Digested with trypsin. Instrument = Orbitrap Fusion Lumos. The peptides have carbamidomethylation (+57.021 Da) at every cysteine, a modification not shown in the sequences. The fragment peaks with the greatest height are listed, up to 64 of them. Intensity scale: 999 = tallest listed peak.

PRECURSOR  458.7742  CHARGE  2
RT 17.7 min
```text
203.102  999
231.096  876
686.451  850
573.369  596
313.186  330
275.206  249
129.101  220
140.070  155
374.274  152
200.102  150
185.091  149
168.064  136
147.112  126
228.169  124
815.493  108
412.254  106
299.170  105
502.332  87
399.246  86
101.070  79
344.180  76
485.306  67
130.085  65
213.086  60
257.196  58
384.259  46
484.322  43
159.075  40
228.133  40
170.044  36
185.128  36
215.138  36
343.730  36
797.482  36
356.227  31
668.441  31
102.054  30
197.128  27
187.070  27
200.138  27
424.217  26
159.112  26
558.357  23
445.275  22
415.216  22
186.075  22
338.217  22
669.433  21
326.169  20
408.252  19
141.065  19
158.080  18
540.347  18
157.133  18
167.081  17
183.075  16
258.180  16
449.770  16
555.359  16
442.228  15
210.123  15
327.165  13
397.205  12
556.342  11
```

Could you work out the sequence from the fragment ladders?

The neutral mass is 915.534 Da for the 2+ precursor at m/z 458.7742.

y ions in order from the C-terminus, measured from water plus a proton (19.018):
y1 147.112: +128.094 = K
y2 275.206: +128.094 = K
y3 374.274: +99.068 = V
y4 502.332: +128.058 = Q
y5 573.369: +71.037 = A
y6 686.451: +113.082 = L/I
y7 815.493: +129.042 = E
How far from the last y ion to MH+? 101.05 = T

Reading from the N-terminal end, the b series starts at a proton (1.007):
b2 231.096: +230.089 = possibly E + T (order not shown)
b3 344.180: +113.084 = L/I
b4 415.216: +71.036 = A

With a calculated mass of 915.539 Da, TEIAQVKK is the matched peptide. The steps do not tell L from I, so the letters chosen there are not shown by the ladders.

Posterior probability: 0.99
Annotation:
101.070	immonium Q
102.054	immonium E
129.101	y1-H2O+
130.085	y1-NH3+
147.112	y1+
157.133	int(IA-CO)
185.128	int(IA)
200.102	int(AQ)
200.138	int(QV-CO)
203.102	a2+
213.086	b2-H2O+
228.133	int(QV)
228.169	int(VK)
231.096	b2+
257.196	y2-H2O+
258.180	y2-NH3+
275.206	y2+
299.170	int(AQV)
313.186	int(IAQ)
326.169	b3-H2O+
343.730	y6++
344.180	b3+
356.227	int(QVK)
374.274	y3+
397.205	b4-H2O+
399.246	y7-H2O++
408.252	y7++
412.254	int(IAQV)
415.216	b4+
442.228	int(EIAQ)
449.770	precursor-H2O++
484.322	y4-H2O+
485.306	y4-NH3+
502.332	y4+
556.342	y5-NH3+
573.369	y5+
686.451	y6+
797.482	y7-H2O+
815.493	y7+